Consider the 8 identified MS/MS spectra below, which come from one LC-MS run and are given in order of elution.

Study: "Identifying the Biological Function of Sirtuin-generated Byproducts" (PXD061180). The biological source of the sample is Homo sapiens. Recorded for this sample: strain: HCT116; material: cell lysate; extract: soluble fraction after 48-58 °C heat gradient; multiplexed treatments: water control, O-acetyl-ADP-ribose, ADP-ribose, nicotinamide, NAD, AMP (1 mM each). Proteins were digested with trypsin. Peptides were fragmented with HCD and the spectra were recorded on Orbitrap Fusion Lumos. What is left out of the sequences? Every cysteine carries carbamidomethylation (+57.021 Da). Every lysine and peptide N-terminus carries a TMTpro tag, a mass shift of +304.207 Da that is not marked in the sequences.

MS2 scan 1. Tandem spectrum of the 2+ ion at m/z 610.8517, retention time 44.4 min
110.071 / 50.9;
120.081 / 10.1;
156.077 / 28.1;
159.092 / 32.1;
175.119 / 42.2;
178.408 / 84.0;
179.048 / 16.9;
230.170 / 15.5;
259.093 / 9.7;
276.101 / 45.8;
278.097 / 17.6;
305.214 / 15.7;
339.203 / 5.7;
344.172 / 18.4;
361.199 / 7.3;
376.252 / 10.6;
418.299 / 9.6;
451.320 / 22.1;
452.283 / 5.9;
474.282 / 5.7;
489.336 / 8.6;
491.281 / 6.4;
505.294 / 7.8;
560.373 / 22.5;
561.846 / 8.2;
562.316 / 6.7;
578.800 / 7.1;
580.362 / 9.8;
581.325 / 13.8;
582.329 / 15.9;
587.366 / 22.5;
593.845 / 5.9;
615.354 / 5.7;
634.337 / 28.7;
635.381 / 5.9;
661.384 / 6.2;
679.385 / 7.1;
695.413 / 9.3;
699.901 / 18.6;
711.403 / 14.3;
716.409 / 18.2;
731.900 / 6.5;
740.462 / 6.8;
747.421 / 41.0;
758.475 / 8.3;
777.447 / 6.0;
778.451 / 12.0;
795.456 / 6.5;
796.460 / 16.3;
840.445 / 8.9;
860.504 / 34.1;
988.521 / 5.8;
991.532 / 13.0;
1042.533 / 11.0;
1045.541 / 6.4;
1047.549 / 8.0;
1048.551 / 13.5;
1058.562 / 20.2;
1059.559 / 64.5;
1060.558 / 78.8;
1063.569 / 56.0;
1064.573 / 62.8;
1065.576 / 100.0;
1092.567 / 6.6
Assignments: 175.12 -> y1 | 747.42 -> b4 | 860.50 -> b5 | 159.09 -> imm(W) | 634.34 -> b3 | 587.37 -> y4 | 344.17 -> y2-NH3 | 716.41 -> y5 | 305.21 -> intact tag | 376.25 -> b1 | 505.29 -> b2 | 361.20 -> y2 | 474.28 -> y3
Suggested sequence: AEELLWR
Certainty: almost certain, 99%
Could also be: nothing close
Formula: C50[13C]7H90N12[15N]2O15 | Precursor error: +0.2 ppm | Backbone bonds with an ion: 6 of 6 | Observed mass: 1219.689 Da | Residues the ladder does not order: none

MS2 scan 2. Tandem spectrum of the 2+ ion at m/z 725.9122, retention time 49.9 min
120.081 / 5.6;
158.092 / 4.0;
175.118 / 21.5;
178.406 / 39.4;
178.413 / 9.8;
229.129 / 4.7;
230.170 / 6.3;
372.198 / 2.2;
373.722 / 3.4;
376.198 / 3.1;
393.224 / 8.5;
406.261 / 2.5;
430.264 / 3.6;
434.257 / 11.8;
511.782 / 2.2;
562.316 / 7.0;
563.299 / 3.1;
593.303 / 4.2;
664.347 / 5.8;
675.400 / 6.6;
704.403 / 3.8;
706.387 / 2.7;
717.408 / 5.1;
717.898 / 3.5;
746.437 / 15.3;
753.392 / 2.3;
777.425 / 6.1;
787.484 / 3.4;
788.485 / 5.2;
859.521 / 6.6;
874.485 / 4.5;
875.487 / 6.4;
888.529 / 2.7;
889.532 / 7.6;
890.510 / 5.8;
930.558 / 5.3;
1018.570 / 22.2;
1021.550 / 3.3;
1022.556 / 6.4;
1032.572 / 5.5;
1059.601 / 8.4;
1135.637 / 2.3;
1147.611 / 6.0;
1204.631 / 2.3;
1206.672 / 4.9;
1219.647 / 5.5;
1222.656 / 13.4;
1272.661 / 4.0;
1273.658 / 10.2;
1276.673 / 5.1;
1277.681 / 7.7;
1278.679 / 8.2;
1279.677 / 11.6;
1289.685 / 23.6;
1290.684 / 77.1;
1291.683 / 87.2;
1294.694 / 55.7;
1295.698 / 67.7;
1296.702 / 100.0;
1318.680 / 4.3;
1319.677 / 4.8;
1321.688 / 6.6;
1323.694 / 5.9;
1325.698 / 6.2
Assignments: 175.12 -> y1 | 434.26 -> b1 | 664.35 -> b3 | 120.08 -> imm(F) | 717.41 -> precursor-NH3++ | 229.13 -> y2-NH3 | 874.49 -> b5 | 158.09 -> y1-NH3 | 787.48 -> y7 | 1021.55 -> b6 | 563.30 -> b2 | 888.53 -> y8 | 406.26 -> a1
Suggested sequence: EETPLFLAAR
Certainty: highly likely, 90%
Could also be: nothing close
Formula: C60[13C]7H108N14[15N]2O19 | Precursor error: -3.7 ppm | Backbone bonds with an ion: 6 of 9 | Observed mass: 1449.810 Da | Residues the ladder does not order: P4-L5, L7-A9
Likely interfering peptide: EQLAIAEFAR (2+, m/z 726.41): 393.22 -> y3 | 562.32 -> b2 | 593.30 -> y5 | 675.40 -> b3 | 706.39 -> y6 | 746.44 -> b4 | 777.43 -> y7 | 859.52 -> b5 | 890.51 -> y8 | 930.56 -> b6 | 1018.57 -> y9 | 1059.60 -> b7 | 1206.67 -> b8

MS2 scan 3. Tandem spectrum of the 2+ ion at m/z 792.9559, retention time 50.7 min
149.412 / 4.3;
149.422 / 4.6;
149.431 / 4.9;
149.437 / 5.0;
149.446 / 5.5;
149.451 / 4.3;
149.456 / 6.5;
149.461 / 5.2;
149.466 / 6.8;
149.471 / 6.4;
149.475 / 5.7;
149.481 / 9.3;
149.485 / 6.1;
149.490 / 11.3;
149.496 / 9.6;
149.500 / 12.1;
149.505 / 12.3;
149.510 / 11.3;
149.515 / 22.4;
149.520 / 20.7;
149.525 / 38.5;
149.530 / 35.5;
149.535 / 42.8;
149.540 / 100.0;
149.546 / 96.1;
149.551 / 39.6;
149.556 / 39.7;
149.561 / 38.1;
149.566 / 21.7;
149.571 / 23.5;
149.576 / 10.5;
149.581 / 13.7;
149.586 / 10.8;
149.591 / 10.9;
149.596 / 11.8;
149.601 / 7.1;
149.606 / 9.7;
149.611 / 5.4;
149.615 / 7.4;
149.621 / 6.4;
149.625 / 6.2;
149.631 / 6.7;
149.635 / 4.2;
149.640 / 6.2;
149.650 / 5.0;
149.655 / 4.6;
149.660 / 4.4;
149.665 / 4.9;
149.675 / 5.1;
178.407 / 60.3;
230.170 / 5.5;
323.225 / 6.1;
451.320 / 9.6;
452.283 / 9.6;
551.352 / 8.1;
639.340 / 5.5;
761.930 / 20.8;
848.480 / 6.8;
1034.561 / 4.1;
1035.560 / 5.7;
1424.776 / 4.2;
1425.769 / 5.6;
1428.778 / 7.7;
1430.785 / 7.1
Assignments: 451.32 -> y1 | 452.28 -> b1 | 551.35 -> b2 | 848.48 -> y5 | 1034.56 -> y6
Suggested sequence: FVWGPQDK
Certainty: highly likely, 90%
Could also be: nothing close
Formula: C63[13C]14H115N13[15N]4O18 | Precursor error: +1.0 ppm | Backbone bonds with an ion: 4 of 7 | Observed mass: 1583.897 Da | Residues the ladder does not order: G4-D7

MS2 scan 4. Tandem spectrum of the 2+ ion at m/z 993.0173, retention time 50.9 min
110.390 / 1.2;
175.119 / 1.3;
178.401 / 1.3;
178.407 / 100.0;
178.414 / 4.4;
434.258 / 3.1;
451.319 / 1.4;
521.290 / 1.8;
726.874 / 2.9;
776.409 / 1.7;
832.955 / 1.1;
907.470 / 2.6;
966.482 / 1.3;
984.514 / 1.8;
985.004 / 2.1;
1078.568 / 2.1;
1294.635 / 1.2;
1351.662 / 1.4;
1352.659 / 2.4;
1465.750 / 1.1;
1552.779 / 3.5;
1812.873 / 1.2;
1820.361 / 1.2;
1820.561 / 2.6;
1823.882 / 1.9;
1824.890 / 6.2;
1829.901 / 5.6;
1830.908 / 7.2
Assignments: 434.26 -> b1 | 907.47 -> b6 | 1078.57 -> y10 | 521.29 -> b2 | 776.41 -> y7-H2O | 1351.66 -> y13 | 175.12 -> y1 | 1294.64 -> y12
Suggested sequence: ESIGSELGNSFASNIR
Certainty: highly likely, 90%
Could also be: nothing close
Formula: C78[13C]7H138N22[15N]2O30 | Precursor error: +0.7 ppm | Backbone bonds with an ion: 6 of 15 | Observed mass: 1984.020 Da | Residues the ladder does not order: S5-E6, L7-I15

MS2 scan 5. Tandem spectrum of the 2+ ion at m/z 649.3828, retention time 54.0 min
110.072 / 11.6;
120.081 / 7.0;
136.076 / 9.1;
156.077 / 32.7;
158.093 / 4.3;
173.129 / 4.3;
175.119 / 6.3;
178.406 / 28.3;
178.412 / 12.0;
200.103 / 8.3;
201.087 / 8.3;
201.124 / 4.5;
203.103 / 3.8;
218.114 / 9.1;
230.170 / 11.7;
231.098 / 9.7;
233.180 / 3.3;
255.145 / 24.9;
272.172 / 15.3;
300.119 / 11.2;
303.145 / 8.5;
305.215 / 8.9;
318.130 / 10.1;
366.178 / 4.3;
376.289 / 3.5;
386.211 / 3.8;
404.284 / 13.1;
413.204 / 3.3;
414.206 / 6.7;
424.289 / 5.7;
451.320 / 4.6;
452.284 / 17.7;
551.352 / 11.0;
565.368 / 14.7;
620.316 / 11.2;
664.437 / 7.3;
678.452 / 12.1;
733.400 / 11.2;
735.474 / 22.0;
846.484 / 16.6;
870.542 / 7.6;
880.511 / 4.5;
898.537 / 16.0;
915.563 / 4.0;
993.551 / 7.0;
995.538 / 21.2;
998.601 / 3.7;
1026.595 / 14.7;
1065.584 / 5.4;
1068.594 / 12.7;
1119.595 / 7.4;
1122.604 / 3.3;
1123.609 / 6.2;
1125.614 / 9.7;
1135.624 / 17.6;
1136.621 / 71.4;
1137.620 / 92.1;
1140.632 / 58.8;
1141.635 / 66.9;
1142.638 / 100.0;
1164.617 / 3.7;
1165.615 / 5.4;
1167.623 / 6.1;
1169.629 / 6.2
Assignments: 255.15 -> y2-NH3 | 735.47 -> b4 | 452.28 -> b1 | 846.48 -> y7 | 898.54 -> b5 | 272.17 -> y2 | 565.37 -> b2 | 1026.60 -> b6 | 678.45 -> b3 | 733.40 -> y6 | 620.32 -> y5 | 136.08 -> imm(Y) | 305.22 -> intact tag | 870.54 -> a5 | 120.08 -> imm(F) | 175.12 -> y1 | 424.29 -> a1 | 158.09 -> y1-NH3 | 998.60 -> a6
Suggested sequence: FLLGYQPR
Certainty: almost certain, 99%
Could also be: nothing close
Formula: C56[13C]7H97N13[15N]2O14 | Precursor error: -0.3 ppm | Backbone bonds with an ion: 7 of 7 | Observed mass: 1296.751 Da | Residues the ladder does not order: none

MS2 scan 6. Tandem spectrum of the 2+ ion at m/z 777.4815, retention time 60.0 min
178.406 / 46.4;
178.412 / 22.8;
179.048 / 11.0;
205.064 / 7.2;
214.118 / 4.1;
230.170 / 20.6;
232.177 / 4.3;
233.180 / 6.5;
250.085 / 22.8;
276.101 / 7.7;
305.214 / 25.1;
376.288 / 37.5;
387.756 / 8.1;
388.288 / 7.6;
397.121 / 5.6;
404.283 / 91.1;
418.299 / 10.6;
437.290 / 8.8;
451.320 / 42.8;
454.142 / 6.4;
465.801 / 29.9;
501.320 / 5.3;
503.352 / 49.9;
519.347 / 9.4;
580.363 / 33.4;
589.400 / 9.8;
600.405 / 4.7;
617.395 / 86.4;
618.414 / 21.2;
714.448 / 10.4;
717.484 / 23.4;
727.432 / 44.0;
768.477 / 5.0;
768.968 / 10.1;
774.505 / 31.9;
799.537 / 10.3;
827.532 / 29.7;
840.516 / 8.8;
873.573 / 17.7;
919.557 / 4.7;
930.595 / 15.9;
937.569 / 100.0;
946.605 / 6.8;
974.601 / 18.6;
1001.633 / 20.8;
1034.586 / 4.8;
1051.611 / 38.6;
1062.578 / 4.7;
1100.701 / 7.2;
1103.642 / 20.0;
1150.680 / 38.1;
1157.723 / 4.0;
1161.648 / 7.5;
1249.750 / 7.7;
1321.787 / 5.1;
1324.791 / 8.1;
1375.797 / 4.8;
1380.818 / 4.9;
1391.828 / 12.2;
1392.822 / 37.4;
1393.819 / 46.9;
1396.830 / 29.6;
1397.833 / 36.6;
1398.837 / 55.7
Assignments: 937.57 -> y5 | 404.28 -> b1 | 617.40 -> b3 | 503.35 -> b2 | 727.43 -> y3 | 451.32 -> y1 | 1051.61 -> y6 | 1150.68 -> y7 | 376.29 -> a1 | 580.36 -> y2 | 827.53 -> b5 | 305.21 -> intact tag | 1103.64 -> b7 | 974.60 -> b6 | 714.45 -> b4 | 799.54 -> a5 | 768.97 -> precursor-NH3++ | 589.40 -> a3 | 840.52 -> y4 | 946.61 -> a6 | 768.48 -> precursor-H2O++ | 1034.59 -> y6-NH3 | 919.56 -> y5-H2O | 214.12 -> internal-VN
Suggested sequence: VVNPLFEK
Certainty: almost certain, 99%
Could also be: nothing close
Formula: C61[13C]14H122N12[15N]4O18 | Precursor error: +0.7 ppm | Backbone bonds with an ion: 7 of 7 | Observed mass: 1552.948 Da | Residues the ladder does not order: none

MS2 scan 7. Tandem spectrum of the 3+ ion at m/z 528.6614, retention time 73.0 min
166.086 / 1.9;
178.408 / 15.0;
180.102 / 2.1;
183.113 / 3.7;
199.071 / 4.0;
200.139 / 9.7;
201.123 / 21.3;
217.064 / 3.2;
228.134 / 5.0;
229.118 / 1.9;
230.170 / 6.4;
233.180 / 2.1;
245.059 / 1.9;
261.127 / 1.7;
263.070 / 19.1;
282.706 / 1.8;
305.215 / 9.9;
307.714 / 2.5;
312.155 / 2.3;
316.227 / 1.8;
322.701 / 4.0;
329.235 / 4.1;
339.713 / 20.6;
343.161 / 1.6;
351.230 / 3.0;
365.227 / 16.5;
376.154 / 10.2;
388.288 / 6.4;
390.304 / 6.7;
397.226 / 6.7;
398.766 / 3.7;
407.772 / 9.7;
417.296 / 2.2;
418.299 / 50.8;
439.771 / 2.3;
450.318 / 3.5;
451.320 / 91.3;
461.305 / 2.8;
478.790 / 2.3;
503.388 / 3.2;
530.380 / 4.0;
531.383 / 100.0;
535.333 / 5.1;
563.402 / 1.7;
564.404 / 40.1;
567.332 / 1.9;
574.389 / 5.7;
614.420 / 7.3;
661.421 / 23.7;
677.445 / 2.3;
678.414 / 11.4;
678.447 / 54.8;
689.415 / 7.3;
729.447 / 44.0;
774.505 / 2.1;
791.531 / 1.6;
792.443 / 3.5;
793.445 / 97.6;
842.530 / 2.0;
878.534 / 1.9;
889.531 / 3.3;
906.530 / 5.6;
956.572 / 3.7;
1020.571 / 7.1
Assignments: 531.38 -> b2 | 793.45 -> b4 | 451.32 -> y1 | 678.45 -> y3 | 418.30 -> b1 | 729.45 -> b4-CH4SO | 564.40 -> y2 | 661.42 -> y3-NH3 | 201.12 -> internal-DI-CO | 263.07 -> internal-M(+15.99)D | 678.41 -> b3 | 376.15 -> internal-LM(+15.99)D | 305.22 -> intact tag | 200.14 -> internal-IN-CO | 614.42 -> b3-CH4SO | 1020.57 -> b6 | 390.30 -> a1 | 906.53 -> b5 | 228.13 -> internal-IN | 956.57 -> b6-CH4SO | 889.53 -> y5-NH3 | 503.39 -> a2 | 774.51 -> y4-NH3 | 842.53 -> b5-CH4SO | 229.12 -> internal-DI | 878.53 -> a5 | 282.71 -> y2++ | 261.13 -> internal-LM(+15.99) | 791.53 -> y4 | 343.16 -> internal-DIN
Suggested sequence: LLM(+15.99)DINLK
Certainty: almost certain, 99%
Could also be: nothing close
Formula: C59[13C]14H128N12[15N]4O19S | Precursor error: +0.6 ppm | Backbone bonds with an ion: 7 of 7 | Observed mass: 1582.962 Da | Residues the ladder does not order: none

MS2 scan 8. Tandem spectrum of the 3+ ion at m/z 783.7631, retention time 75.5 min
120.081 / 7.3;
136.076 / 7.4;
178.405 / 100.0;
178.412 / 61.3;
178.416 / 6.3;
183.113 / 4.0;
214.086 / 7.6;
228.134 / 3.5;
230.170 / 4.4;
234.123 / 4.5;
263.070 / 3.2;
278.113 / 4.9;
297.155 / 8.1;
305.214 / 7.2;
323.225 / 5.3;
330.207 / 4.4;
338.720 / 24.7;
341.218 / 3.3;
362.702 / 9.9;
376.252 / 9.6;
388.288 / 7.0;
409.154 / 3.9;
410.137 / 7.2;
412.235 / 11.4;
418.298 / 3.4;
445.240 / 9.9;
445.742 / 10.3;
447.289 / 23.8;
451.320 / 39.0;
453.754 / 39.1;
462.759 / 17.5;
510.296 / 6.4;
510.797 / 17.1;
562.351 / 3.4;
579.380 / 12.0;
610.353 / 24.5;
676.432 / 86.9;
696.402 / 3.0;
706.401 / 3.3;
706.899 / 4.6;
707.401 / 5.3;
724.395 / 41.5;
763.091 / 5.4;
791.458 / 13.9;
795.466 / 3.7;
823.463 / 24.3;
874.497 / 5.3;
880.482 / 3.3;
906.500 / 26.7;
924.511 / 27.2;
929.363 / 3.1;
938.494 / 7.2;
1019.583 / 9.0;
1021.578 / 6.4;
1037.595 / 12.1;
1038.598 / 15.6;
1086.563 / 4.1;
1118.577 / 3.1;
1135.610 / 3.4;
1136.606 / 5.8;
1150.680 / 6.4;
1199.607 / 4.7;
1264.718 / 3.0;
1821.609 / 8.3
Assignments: 676.43 -> y3 | 724.40 -> b4 | 451.32 -> y1 | 924.51 -> b6 | 906.50 -> b6-H2O | 338.72 -> y3++ | 610.35 -> b3 | 823.46 -> b5 | 447.29 -> b2 | 1038.60 -> b7 isotope | 791.46 -> y4 | 1037.60 -> b7 | 579.38 -> y2 | 376.25 -> b1 | 1019.58 -> b7-H2O | 136.08 -> imm(Y) | 120.08 -> imm(F) | 305.21 -> intact tag | 938.49 -> y5 | 410.14 -> internal-FM(+15.99)D | 1150.68 -> b8 | 874.50 -> y5-CH4SO | 278.11 -> internal-YN | 1199.61 -> y7 | 330.21 -> y3-NH3++ | 409.15 -> internal-NFM(+15.99) | 795.47 -> a5 | 228.13 -> internal-LN | 1135.61 -> y7-CH4SO | 562.35 -> y2-NH3 | 341.22 -> internal-LLN | 263.07 -> internal-M(+15.99)D | 696.40 -> a4 | 1264.72 -> b9
Suggested sequence: AAYNVTLLNFM(+15.99)DPQK
Certainty: almost certain, 99%
Could also be: nothing close
Formula: C94[13C]14H171N21[15N]4O30S | Precursor error: -0.9 ppm | Backbone bonds with an ion: 14 of 14 | Observed mass: 2348.267 Da | Residues the ladder does not order: none